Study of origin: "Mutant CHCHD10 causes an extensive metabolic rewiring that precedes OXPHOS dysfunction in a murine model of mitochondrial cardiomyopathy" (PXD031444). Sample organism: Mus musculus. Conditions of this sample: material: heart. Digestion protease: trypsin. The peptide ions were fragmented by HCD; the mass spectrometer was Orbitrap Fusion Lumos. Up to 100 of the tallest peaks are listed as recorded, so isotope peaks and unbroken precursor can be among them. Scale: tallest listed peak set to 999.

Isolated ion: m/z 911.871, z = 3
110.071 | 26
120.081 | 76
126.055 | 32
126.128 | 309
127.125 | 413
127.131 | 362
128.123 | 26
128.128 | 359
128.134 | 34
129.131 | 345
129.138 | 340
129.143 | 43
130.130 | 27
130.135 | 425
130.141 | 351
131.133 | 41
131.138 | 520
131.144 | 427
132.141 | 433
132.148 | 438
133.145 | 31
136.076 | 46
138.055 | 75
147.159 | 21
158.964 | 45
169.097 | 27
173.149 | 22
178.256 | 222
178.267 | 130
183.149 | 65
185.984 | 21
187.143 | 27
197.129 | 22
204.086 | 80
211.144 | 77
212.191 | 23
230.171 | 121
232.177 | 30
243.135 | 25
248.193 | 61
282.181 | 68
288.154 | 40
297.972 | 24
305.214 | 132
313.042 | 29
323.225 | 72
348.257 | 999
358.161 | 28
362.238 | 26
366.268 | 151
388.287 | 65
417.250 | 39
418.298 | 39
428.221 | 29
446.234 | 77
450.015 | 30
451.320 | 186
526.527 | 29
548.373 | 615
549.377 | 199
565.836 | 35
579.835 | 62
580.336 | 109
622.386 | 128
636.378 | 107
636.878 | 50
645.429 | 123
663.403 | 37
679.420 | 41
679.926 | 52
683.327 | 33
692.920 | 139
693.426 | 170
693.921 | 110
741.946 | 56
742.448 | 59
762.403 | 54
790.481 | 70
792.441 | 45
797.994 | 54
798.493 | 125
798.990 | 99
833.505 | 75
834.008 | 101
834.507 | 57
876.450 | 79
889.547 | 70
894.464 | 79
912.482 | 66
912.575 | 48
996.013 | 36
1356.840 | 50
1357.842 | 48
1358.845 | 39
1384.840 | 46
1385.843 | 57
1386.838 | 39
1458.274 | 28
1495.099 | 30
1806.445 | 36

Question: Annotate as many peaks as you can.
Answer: 451.320 is y1 | 548.373 is y2 | 663.403 is y3 | 792.441 is y4 | 579.835 is b7(2+) | 636.378 is b8(2+) | 1384.840 is b9 | 692.920 is b9(2+) | 797.994 is b11(2+) | 833.505 is b12(2+) | 1356.840 is a9 | 282.181 is int. PLA | 358.161 is int. IED | 136.076 is immonium Y | 305.214 is intact tag | 126.128 is reporter | 127.125 is reporter | 127.131 is reporter | 128.123 is reporter | 128.128 is reporter | 128.134 is reporter | 129.131 is reporter | 129.138 is reporter | 129.143 is reporter | 130.130 is reporter | 130.135 is reporter | 130.141 is reporter | 131.133 is reporter | 131.138 is reporter | 131.144 is reporter | 132.141 is reporter | 132.148 is reporter | 133.145 is reporter | 549.377 is y2 isotope | 636.878 is b8(2+) isotope | 693.426 is b9(2+) isotope | 693.921 is b9(2+) 2nd isotope | 834.008 is b12(2+) isotope | 834.507 is b12(2+) 2nd isotope | 1357.842 is a9 isotope | 1358.845 is a9 2nd isotope | 1385.843 is b9 isotope | 1386.838 is b9 2nd isotope

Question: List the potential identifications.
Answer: [TMTpro]-MLRPLNELLPLAYIEDPK[TMTpro] - confident, 99%